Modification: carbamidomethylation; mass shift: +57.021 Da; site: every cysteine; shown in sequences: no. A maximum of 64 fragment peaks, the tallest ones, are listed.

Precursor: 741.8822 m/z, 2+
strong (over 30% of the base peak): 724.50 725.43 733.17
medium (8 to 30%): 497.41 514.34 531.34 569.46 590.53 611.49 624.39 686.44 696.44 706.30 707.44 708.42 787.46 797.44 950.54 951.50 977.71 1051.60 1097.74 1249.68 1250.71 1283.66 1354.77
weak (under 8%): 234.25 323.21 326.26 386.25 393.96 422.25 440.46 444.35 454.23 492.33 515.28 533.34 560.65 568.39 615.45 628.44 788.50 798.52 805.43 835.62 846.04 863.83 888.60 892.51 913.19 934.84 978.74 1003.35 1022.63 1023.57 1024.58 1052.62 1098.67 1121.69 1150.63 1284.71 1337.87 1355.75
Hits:
1. KAGEFYTPQQVSK [very high]
Mods: none
Chemical formula: C67H103N17O21
Error: -1.1 ppm
Intensity explained: 33%
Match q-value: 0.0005
Source protein: site-specific DNA-methyltransferase (adenine-specific) (hsdM, A0A0H3K971)
Residues: 260-272
Precursor neutral mass: 1481.750 Da
What each peak is: precursor-H2O²⁺ (733.17), y6 (686.44), b7 (797.44), y7 (787.46), y8 (950.54), b11 (1249.68), y8 iso1 (951.50), y12 (1354.77), y11 (1283.66), b6 (696.44), y9 (1097.74), b11 iso1 (1250.71), y9 iso1 (1098.67), y12 iso1 (1355.75), b7 iso1 (798.52), b5 (533.34), y7 iso1 (788.50), b10 (1150.63), b4 (386.25), y2 (234.25), y4-NH3 (444.35), y11 iso1 (1284.71), b9 (1022.63)

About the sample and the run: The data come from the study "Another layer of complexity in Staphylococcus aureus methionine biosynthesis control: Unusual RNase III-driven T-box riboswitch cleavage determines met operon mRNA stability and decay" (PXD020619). The sample material stems from Staphylococcus aureus subsp. aureus str. Newman. Experimental condition: strain: Newman; material: cells; medium: chemically defined medium without methionine; treatment: methionine addition after methionine deprivation; dose: 10 mM methionine. The proteins had been digested by trypsin. Expect fragment mass errors of up to 0.5 m/z.